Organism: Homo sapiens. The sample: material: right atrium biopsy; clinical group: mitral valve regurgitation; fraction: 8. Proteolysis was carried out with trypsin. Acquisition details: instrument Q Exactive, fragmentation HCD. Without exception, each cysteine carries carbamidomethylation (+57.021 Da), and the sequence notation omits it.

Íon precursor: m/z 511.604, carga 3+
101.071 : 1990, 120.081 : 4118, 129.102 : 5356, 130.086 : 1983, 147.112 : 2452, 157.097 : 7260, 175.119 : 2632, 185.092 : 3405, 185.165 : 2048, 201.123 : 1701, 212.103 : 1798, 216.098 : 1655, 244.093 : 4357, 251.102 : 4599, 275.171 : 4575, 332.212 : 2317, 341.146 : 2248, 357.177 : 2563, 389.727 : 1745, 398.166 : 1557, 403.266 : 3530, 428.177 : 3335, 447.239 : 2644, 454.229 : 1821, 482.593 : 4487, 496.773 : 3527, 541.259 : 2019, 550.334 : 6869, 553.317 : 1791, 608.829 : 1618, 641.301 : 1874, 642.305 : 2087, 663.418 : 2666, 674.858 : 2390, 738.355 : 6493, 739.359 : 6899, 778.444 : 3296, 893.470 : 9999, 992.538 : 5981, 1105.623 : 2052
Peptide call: SPNELVDDLFKGAK
Confidence: 0.99
PTMs: none
Molecular formula: C68H109N17O23
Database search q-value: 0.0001
Protein: NSFL1 cofactor p47 (NSFL1C, Q9UNZ2)
Residues: 114-127
Fragment annotation: 120.081 = immonium F, 129.102 = y1-H2O, 130.086 = y1-NH3, 147.112 = y1, 157.097 = a2, 185.092 = b2, 201.123 = y2-NH3, 212.103 = int. PN, 216.098 = int. NE-CO, 244.093 = int. NE, 275.171 = y3, 332.212 = y6(2+), 341.146 = int. PNE, 357.177 = int. NEL, 389.727 = y7(2+), 403.266 = y4, 428.177 = b4, 447.239 = y8(2+), 454.229 = int. PNEL, 482.593 = y13(3+), 496.773 = y9(2+), 541.259 = b5, 550.334 = y5, 553.317 = y10(2+), 608.829 = y11-H2O(2+), 663.418 = y6, 674.858 = y12(2+), 778.444 = y7, 893.470 = y8, 992.538 = y9, 1105.623 = y10